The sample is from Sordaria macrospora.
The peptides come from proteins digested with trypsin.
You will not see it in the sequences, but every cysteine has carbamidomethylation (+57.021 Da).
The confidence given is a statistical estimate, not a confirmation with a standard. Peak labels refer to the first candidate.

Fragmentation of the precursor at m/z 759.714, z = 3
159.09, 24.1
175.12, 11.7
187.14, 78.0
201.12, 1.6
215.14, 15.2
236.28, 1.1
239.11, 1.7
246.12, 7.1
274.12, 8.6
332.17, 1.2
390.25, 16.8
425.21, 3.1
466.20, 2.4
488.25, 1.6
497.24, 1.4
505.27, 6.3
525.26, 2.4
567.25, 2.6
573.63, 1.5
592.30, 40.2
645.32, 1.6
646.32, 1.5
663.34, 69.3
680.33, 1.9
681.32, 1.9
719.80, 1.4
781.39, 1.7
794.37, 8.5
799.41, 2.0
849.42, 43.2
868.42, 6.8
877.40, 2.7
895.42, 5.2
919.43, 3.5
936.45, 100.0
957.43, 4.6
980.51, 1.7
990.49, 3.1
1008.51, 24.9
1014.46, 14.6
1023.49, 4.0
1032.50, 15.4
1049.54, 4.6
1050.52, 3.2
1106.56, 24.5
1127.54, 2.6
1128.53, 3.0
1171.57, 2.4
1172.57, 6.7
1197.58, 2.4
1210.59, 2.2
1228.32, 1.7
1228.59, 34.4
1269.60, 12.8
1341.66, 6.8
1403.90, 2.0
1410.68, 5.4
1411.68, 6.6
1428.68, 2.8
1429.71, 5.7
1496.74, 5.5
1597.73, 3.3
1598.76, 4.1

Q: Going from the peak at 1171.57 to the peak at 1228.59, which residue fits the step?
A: The separation is 57.02, consistent with glycine (G) at residue mass 57.02.

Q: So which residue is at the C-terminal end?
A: R = arginine.

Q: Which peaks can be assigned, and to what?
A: y1 (175.12), a2 (187.14), int. IS (201.12), b2 (215.14), int. HT (239.11), int. SW-CO (246.12), int. SW (274.12), y6++ (332.17), y3 (390.25), y7++ (425.21), y4-NH3 (488.25), y4 (505.27), y9++ (525.26), y5 (592.30), y6-H2O (645.32), y6-NH3 (646.32), y6 (663.34), b7 (680.33), b8 (781.39), y15++ (799.41), y7 (849.42), b10-H2O (877.40), b10 (895.42), y8-NH3 (919.43), y8 (936.45), a11 (980.51), b11-H2O (990.49), b11 (1008.51), y20-NH3++ (1023.49), y9-NH3 (1032.50), y9 (1049.54), y10 (1106.56), b12 (1171.57), b13-H2O (1210.59), b13 (1228.59), y11 (1269.60), b14 (1341.66), b15-H2O (1410.68), b15-H2O isotope (1411.68), b15 (1428.68), y14 (1496.74)

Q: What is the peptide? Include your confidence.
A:
#1 TIGDGVHTGGIYGISWASDSKR (confidence 99%)

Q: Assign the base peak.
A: m/z 936.45 corresponds to y8, i.e. the last 8 residues (SWASDSKR), charge 1+.

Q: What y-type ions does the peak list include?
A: y1, y3, y4, y5, y6, y7, y8, y9, y10, y11, y14 and y15.